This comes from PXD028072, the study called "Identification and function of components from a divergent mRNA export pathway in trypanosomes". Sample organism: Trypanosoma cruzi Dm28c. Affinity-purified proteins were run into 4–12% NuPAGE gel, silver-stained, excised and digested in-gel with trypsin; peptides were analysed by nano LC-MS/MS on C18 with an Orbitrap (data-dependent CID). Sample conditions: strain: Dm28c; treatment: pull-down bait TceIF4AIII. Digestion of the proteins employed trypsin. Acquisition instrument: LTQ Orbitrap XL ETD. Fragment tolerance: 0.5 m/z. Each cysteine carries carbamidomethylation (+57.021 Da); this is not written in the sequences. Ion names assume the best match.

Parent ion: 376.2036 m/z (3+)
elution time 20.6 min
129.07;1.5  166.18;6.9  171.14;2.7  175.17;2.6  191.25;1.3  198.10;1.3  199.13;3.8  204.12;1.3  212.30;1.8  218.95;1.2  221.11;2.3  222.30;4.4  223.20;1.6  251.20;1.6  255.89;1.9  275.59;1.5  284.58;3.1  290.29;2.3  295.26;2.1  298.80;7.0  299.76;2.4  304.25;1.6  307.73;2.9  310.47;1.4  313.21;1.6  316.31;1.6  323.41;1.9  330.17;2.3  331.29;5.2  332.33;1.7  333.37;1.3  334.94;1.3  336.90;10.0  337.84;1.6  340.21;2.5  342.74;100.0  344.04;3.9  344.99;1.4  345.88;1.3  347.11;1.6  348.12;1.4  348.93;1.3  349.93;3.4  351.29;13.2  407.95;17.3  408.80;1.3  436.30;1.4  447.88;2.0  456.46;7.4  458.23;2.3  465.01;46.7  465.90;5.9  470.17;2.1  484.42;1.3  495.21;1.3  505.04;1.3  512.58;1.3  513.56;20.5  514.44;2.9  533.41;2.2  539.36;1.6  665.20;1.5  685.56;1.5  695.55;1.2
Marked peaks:
342.74	y9(3+)
465.01	y8(2+)
513.56	y9(2+)
407.95	y7(2+)
351.29	y6(2+)
336.90	y9-H2O(3+) or y9-NH3(3+)
166.18	y2(2+)
331.29	y2
199.13	b2
307.73	y5(2+)
171.14	a2
175.17	y1
295.26	b3-H2O
Rank 1: TPNLSPADRR
Confidence: confident
Chemical formula: C46H79N17O16
Calculated mass: 1125.5891 Da
Precursor error: -0.1 ppm
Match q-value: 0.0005
Protein: Putative 2-aminoethylphosphonate:pyruvateaminotransferase-likeprotein,putative (TCDM_03985, V5BMH1)
Taxon: Trypanosoma cruzi
Order taken from the database: P6-D8